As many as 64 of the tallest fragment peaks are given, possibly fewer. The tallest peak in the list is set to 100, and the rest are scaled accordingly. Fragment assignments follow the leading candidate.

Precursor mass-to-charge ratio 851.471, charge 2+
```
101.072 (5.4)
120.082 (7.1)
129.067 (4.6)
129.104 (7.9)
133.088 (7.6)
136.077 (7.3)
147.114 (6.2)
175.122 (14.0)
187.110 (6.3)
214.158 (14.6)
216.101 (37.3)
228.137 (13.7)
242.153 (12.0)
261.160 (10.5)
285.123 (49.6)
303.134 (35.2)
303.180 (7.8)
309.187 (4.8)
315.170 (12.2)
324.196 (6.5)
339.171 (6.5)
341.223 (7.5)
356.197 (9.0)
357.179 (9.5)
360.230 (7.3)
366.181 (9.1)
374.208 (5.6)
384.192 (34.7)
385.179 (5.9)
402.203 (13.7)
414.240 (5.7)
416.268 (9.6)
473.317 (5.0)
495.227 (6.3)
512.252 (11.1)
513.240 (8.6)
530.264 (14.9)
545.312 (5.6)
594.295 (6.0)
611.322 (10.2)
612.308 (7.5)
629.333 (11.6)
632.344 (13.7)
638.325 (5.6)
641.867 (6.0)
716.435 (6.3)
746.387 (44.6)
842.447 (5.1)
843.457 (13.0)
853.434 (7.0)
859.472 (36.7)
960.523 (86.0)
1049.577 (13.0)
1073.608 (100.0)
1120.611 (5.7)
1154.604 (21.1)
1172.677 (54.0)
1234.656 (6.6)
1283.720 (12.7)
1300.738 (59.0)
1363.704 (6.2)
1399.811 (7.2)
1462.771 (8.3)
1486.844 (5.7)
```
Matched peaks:
y1 +R 175.12
y2 +Q 303.18
y3 +L 416.27
y4 +E 545.31
y5 +S 632.34
y6 +N 746.39
y7 +L 859.47
y8 +T 960.52
y9 +L 1073.61
y10 +V 1172.68
y11 +Q 1300.74
y12 +V 1399.81
y13 +S 1486.84
b2 +TN 216.10
b3 +S 303.13
b4 +V 402.20
b5 +Q 530.26
b6 +V 629.33
y7-NH3 842.45
y11-NH3 1283.72
y11-H2O++ 641.87
b3-H2O 285.12
b4-H2O 384.19
b4-NH3 385.18
b5-H2O 512.25
b5-NH3 513.24
b6-H2O 611.32
b6-NH3 612.31
a4 374.21
int SV 187.11
int VQ 228.14
int SVQ 315.17
int SVQV 414.24
immonium Q 101.07
Match: TNSVQVLTLNSELQR
Conf.: near certain, 99%
Also possible: none in contention
Modifications: none; Elemental formula: C71H124N22O26; Share of listed intensity explained: 75%; Cleavages seen: 13 of 14; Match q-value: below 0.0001; Order not shown by the fragments: T1-N2
Apparently also in the isolation window: QIVENAGFEGSVIVNK (2+, m/z 852.46): y1 147.11, b2 242.15, y2 261.16, b3 341.22, y3 360.23, y4 473.32, y7 716.44, y10 1049.58, y11 1120.61, y12 1234.66, y13 1363.70, y14 1462.77

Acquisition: Sample details: material: bacterial cells; medium: meat simulation medium; time: exponential growth phase. Peptides were produced with trypsin as the protease. Instrument used: Q Exactive HF-X. Fragmentation used: HCD.